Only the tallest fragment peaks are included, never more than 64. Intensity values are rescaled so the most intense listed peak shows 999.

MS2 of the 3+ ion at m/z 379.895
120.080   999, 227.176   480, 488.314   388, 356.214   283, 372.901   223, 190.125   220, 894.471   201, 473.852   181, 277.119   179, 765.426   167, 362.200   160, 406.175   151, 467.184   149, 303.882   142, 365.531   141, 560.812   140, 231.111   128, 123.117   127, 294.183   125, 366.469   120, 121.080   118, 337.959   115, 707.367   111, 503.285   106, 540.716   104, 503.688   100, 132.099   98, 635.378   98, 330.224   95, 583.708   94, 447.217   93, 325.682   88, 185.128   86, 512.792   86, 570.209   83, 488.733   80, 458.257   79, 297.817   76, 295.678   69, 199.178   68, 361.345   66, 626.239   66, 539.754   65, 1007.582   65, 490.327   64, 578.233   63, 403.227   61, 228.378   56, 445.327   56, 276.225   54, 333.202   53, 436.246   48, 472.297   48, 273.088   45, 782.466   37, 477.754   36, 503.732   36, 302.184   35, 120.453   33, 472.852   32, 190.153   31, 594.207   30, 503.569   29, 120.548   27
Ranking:
1) ILEFFGLKK[+43.0058] | about even
2) ILEFFGLK[+43.0058]K | about even
Protein match: Protein disulfide-isomerase (P4HB, P07237)
Protein positions: 301-309
Taxon: Homo sapiens
Observed mass: 1136.663 Da
Fragment matches, assuming the first:
immonium F 120.08
a2 199.18
b2 227.18
b3 356.21
y4 488.31
b4 503.29
y8(2+) 512.79
y5 635.38
b6 707.37
y6-NH3 765.43
y6 782.47
y7-NH3 894.47

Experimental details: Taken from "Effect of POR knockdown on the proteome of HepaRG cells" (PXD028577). The sample originates from Homo sapiens. Proteomic effects of CRISPR/Cas9-mediated POR knockdown in the human hepatic cell line HepaRG were studied. Two independent POR knockdown lines were compared with a vector control line using label-free LC-MS/MS, with three biological replicates each. Recorded for this sample: strain: HepaRG; material: differentiated HepaRG cells. The peptides result from digestion with trypsin. The experiment used 6550 iFunnel Q-TOF LC/MS as its mass spectrometer.